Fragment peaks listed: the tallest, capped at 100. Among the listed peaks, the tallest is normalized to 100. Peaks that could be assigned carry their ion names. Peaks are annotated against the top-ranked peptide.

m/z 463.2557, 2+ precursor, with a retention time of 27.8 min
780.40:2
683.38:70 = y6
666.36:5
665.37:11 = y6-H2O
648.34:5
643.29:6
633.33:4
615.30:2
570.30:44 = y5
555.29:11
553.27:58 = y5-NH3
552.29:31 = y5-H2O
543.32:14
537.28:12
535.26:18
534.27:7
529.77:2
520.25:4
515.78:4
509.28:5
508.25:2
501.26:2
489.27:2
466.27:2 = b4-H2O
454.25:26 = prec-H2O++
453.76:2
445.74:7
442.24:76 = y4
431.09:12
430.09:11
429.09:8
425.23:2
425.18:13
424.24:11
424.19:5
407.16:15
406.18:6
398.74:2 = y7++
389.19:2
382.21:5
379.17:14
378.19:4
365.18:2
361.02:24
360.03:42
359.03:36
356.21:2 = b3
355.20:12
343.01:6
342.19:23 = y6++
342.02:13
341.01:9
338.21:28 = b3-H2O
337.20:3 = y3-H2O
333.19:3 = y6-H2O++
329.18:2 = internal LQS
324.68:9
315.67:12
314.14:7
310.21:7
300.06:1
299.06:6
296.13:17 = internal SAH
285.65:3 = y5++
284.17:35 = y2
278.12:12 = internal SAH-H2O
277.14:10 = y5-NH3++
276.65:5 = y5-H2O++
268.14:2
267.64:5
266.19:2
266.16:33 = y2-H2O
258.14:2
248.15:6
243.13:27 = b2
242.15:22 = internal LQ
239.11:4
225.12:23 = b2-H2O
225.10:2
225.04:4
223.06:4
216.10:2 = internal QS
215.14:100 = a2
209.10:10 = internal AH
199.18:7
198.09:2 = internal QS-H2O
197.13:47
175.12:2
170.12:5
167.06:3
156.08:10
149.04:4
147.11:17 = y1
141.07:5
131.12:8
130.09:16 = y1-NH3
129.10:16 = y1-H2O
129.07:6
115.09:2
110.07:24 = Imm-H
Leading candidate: Q(deam)LLQSAHK
Est. probability: 99%
Mods: deamidation on Q1 | Calculated mass: 924.5029 Da | Explained intensity: 58% | Backbone bonds with an ion: 6 of 7 | Protein: Anamorsin (CIAPIN1, Q6FI81) | Protein positions: 49-56 | Organism: Homo sapiens | Measured neutral mass: 924.497 Da | Stretches of unproven order: S5-A6

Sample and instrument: Organism(s): Homo sapiens. Digested with trypsin. These are HCD spectra.